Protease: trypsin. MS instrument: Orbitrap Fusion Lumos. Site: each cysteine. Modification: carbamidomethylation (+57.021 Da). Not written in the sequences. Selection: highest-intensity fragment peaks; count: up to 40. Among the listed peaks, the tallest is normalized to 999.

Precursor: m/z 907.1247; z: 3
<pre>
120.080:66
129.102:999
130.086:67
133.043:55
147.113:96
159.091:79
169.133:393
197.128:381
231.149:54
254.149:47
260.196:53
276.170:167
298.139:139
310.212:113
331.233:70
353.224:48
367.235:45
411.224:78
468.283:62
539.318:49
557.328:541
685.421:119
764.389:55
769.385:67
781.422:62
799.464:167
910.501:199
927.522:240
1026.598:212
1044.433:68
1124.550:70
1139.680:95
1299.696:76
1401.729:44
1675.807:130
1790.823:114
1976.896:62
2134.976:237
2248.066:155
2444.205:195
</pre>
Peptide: FKPVIGTWDCDTCLVQNKPEAIK (very strong, 99%)
Elemental formula: C121H191N31O36S2 | Precursor mass error: +0.5 ppm | Cleavages seen: 16 of 22 | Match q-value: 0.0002 | Order not shown by the fragments: F1-K2, P3-V4, G6-T7, C10-T12, P19-E20
Identified fragments:
* 120.080 = immonium F
* 129.102 = y1-H2O+
* 130.086 = y1-NH3+
* 133.043 = immonium C(cam)
* 147.113 = y1+
* 159.091 = immonium W
* 169.133 = PV-CO internal
* 197.128 = PV internal
* 260.196 = y2+
* 276.170 = b2+
* 298.139 = PEA internal
* 310.212 = PVI internal
* 331.233 = y3+
* 367.235 = PVIG internal
* 411.224 = PEAI internal
* 468.283 = PVIGT internal
* 539.318 = y5-H2O+
* 557.328 = y5+
* 685.421 = y6+
* 799.464 = y7+
* 910.501 = y8-NH3+
* 927.522 = y8+
* 1026.598 = y9+
* 1124.550 = y19++
* 1139.680 = y10+
* 1299.696 = y11+
* 1675.807 = y14+
* 1790.823 = y15+
* 1976.896 = y16+
* 2134.976 = y18+
* 2248.066 = y19+
* 2444.205 = y21+